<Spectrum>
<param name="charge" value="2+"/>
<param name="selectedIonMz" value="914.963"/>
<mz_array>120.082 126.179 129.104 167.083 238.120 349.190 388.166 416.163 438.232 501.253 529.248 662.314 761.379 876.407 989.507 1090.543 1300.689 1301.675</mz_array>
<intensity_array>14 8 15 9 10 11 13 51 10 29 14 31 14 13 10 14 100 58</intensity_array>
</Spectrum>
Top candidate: PSAC[Carbamidomethyl]LPITIDVGTNNEK (strong, 90%)
Mods: carbamidomethylation on C4 | Molecular formula: C77H129N21O28S | Calculated mass: 1827.9037 Da | Explained intensity: 76% | Cleavages seen: 7 of 16 | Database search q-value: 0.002 | Observed mass: 1827.911 Da | Order taken from the database: P1-C4, P6-I7, G12-K17
Assignments:
- y1-H2O, 129.10
- b2-H2O, 167.08
- b3-H2O, 238.12
- a4, 388.17
- b4, 416.16
- a5, 501.25
- b5, 529.25
- y6, 662.31
- y7, 761.38
- y8, 876.41
- y9, 989.51
- y10, 1090.54
- y12, 1300.69

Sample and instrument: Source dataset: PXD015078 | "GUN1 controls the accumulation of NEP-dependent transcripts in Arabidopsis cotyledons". The sample derives from Arabidopsis thaliana. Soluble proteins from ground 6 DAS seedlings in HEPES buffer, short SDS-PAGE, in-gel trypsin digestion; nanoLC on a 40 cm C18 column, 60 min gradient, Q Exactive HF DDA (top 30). Sample conditions: strain: Col-0; genotype: wild type; material: seedlings (cotyledons); treatment: lincomycin; time: 6 days after sowing; extract: soluble protein fraction. Digest: trypsin.